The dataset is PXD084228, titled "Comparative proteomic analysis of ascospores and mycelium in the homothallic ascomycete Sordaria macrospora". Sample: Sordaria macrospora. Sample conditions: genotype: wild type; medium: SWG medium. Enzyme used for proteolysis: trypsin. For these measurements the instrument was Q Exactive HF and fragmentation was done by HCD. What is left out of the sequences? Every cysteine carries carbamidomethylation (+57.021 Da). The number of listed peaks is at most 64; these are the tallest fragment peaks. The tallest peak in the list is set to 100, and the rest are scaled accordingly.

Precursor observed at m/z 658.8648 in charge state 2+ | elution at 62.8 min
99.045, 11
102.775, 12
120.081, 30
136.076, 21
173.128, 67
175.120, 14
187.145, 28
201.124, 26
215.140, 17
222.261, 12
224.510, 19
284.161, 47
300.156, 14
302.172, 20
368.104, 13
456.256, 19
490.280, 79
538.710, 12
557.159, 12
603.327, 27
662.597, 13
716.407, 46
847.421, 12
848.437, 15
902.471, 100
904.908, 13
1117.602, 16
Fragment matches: y1+ +R 175.120 | y4+ +PSP 456.256 | y5+ +F 603.327 | y6+ +L 716.407 | y8+ +GE 902.471 | b2+ +SL 201.124 | b3+ +T 302.172 | b3-H2O+ 284.161 | a2+ 173.128 | internal-LT-CO 187.145 | internal-LT 215.140 | internal-LGE 300.156 | imm. F 120.081
Proposed peptides:
  SLTLGELFPSPR [99%]
Modifications: none; Chemical formula: C60H97N15O18; Calculated mass: 1315.7136 Da; Precursor mass error: +1.1 ppm; Intensity explained: 64%; Bond coverage: 7 of 11; Source protein: Uncharacterized protein (SMACR_03711, A0A8S8ZWA2); Location: 265-276; Species: Sordaria macrospora